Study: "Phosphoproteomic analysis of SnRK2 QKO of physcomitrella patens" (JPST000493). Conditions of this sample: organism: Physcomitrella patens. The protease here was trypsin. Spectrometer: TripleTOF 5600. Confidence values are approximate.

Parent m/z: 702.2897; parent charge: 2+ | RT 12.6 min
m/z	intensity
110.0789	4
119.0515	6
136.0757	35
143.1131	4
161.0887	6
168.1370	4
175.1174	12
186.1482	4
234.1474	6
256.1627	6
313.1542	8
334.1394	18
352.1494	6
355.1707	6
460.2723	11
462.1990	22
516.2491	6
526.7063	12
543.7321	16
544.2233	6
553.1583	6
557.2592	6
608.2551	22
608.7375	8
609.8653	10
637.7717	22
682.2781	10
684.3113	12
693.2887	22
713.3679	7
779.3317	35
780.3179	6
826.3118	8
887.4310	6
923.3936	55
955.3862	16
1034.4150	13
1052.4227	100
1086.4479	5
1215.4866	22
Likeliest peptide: TSYPSC[Glutathione]WVR (85%); else something unlisted (15%)
PTMs: glutathionylation on C6 | Chemical formula: C59H86N16O20S2 | Monoisotopic mass: 1402.5646 Da | Error: +0.2 ppm | Intensity explained: 47% | Bond coverage: 5 of 8 | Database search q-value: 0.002 | Stretches of unproven order: T1-S2, S5-C6, W7-V8
What each peak is:
110.0789	4	?
119.0515	6	?
136.0757	35	imm. Y
143.1131	4	?
161.0887	6	?
168.1370	4	?
175.1174	12	y1
186.1482	4	?
234.1474	6	?
256.1627	6	?
313.1542	8	?
334.1394	18	b3-H2O
352.1494	6	b3
355.1707	6	?
460.2723	11	y3
462.1990	22	?
516.2491	6	?
526.7063	12	?
543.7321	16	?
544.2233	6	?
553.1583	6	?
557.2592	6	?
608.2551	22	y7++
608.7375	8	?
609.8653	10	?
637.7717	22	?
682.2781	10	?
684.3113	12	?
693.2887	22	prec-H2O++
713.3679	7	?
779.3317	35	?
780.3179	6	?
826.3118	8	?
887.4310	6	?
923.3936	55	?
955.3862	16	y5
1034.4150	13	y6-H2O
1052.4227	100	y6
1086.4479	5	?
1215.4866	22	y7